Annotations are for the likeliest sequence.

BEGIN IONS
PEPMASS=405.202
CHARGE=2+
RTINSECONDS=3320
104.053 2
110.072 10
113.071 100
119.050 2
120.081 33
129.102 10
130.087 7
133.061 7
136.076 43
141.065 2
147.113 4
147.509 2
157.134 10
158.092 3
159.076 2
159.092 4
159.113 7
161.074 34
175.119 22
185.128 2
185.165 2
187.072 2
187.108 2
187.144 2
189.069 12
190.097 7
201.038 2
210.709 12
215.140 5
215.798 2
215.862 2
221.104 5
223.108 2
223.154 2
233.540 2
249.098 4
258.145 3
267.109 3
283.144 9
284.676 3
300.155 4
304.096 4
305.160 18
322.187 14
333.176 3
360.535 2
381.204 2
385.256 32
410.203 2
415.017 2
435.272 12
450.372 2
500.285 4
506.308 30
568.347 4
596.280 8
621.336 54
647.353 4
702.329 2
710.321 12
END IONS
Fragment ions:
- imm(M), 104.053
- imm(F), 120.081
- y1-NH3, 158.092
- a2, 161.074
- y1, 175.119
- b2, 189.069
- int(DAI), 300.155
- b3, 304.096
- y2-NH3, 305.160
- y2, 322.187
- y3, 435.272
- y4, 506.308
- y5, 621.336
Proposed peptide: GMDAIFR [0.98]
Modifications: none
Theoretical neutral mass: 808.3902 Da
Protein: Laminin subunit alpha-2 (LAMA2, P24043)
Location: 693-699
Neutral mass: 808.389 Da

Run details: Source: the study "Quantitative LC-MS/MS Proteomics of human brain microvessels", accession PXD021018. Origin (species): Homo sapiens. Digestion was done with trypsin. Tandem mass spectra were obtained on Q Exactive HF by means of HCD fragmentation.